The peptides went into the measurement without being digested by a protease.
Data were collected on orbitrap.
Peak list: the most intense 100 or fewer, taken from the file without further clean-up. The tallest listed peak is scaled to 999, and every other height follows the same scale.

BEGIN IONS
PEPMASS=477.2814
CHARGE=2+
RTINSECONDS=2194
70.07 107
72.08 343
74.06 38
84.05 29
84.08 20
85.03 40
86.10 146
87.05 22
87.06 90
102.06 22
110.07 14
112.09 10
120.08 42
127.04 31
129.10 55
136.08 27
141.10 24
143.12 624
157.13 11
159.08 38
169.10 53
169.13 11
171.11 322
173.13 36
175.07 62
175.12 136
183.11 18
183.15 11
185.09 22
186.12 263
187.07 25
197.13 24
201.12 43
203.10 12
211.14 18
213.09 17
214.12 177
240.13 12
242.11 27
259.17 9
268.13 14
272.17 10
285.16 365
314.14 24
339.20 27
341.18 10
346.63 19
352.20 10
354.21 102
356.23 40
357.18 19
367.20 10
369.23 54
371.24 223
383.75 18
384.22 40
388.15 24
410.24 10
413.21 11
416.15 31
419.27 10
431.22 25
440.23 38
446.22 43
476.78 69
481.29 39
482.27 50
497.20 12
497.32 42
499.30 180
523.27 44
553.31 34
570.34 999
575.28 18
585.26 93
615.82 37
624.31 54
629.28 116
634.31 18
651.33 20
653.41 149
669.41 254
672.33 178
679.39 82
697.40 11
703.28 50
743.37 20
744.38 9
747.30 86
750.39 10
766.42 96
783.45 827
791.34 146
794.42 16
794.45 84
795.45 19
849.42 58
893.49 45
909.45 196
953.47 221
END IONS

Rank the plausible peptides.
{"AVNVAQPVR": "99%"}

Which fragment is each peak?
70.07 (imm(P)) | 72.08 (imm(V)) | 84.05 (imm(Q-NH3)) | 87.06 (imm(N)) | 112.09 (imm(R-NH3)) | 143.12 (a2) | 169.13 (internal PV-CO) | 171.11 (b2) | 175.12 (y1) | 186.12 (internal VN-CO) | 197.13 (internal PV) | 214.12 (internal VN) | 268.13 (b3-NH3) | 285.16 (b3) | 354.21 (y3-NH3) | 367.20 (b4-NH3) | 371.24 (y3) | 481.29 (y4-H2O) | 482.27 (y4-NH3) | 499.30 (y4) | 553.31 (y5-NH3) | 570.34 (y5) | 669.41 (y6) | 766.42 (y7-NH3) | 783.45 (y7)